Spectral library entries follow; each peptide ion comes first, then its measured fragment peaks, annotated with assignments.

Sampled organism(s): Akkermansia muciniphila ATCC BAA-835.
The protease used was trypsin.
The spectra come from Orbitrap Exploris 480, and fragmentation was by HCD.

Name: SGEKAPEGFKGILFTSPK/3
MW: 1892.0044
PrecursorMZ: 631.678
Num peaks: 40
102.055 12 immonium E
110.071 10
120.081 17 immonium F
129.102 100 y1-H2O
136.076 12
147.113 9 y1
175.119 8
201.123 7
240.134 7
244.166 32 y2
250.119 9
331.198 9 y3
451.267 8
455.225 8 b5-H2O
473.235 20 b5
495.803 10 y9++
501.268 7
521.270 9
522.304 10
544.771 8 b11++
579.314 10 y5
597.848 7 y11++
614.307 7
692.399 19 y6
694.357 7
699.329 7 b7
704.355 7
710.896 25 y13++
728.122 9
728.365 9
746.415 19 y14++
756.336 9
801.449 7 y15-H2O++
805.486 7 y7
810.464 10 y15++
813.953 11
862.504 41 y8
903.421 16 b9
920.450 9
990.600 8 y9
Estimated probability: 99%

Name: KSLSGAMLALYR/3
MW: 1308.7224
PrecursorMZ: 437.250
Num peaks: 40
104.053 20 immonium M
120.081 10
129.102 5
133.043 27
136.076 100 immonium Y
157.134 5 int LA-CO
158.093 2 y1-NH3
161.038 12
175.119 18 y1
185.129 4 int LA
217.137 3
239.085 10
271.177 3
278.096 6
283.144 14
288.203 81
296.105 4
306.091 3
311.138 3
321.156 6 y2-NH3
324.101 5
338.182 15 y2
357.184 9
403.230 44
426.165 3
428.194 5
451.266 33 y3
473.270 4 b5
522.303 68 y4
526.297 5 b6-H2O
544.309 30 b6
550.298 87
599.349 5
635.388 30 y5
647.352 2 a7
657.336 5 b7-H2O
675.349 35 b7
713.361 44
766.426 4 y6
788.436 7 b8
Estimated probability: 99%